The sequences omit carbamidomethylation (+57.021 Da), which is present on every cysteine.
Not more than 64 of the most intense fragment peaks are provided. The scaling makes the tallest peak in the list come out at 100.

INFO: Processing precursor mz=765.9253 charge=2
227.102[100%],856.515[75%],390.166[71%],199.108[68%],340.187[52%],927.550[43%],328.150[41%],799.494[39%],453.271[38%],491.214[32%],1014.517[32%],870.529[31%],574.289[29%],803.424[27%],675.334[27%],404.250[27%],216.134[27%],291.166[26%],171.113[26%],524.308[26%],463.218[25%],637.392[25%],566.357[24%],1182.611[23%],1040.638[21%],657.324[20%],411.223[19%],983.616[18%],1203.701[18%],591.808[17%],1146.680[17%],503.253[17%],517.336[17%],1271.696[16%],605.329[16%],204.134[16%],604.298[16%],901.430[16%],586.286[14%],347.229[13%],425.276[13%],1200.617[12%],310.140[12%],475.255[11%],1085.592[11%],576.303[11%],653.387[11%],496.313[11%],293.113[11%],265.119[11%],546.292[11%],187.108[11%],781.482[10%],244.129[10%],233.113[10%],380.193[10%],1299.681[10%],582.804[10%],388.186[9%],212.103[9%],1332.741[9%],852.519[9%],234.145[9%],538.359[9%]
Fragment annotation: 204.13: y2 +KG, 291.17: y3 +S, 404.25: y4 +L, 517.34: y5 +I, 856.52: y8 +PEI, 927.55: y9 +A, 1040.64: y10 +L, 1203.70: y11 +Y, 1332.74: y12 +E, 199.11: b2 +TP, 328.15: b3 +E, 491.21: b4 +Y, 604.30: b5 +L, 675.33: b6 +A, 901.43: b8 +PE, 1014.52: b9 +I, 187.11: y2-NH3, 310.14: b3-H2O, 586.29: b5-H2O, 657.32: b6-H2O, 171.11: a2, 463.22: a4, 576.30: a5, 340.19: int PEI, 390.17: int PEY, 411.22: int LAPE, 453.27: int PEII, 503.25: int PEYL, 566.36: int PEIIL, 574.29: int PEYLA, 653.39: int PEIILS
Shortlist:
1) TPEYLAPEIILSKG - 99%
Theoretical neutral mass: 1529.8341 Da
Precursor error: +1.3 ppm
Matched intensity: 59%
Cleavages seen: 10 of 13
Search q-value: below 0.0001
Observed mass: 1529.836 Da

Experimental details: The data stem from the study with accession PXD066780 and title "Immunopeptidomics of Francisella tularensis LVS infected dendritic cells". No protease step here; the peptides were measured undigested. Which instrument? Q Exactive.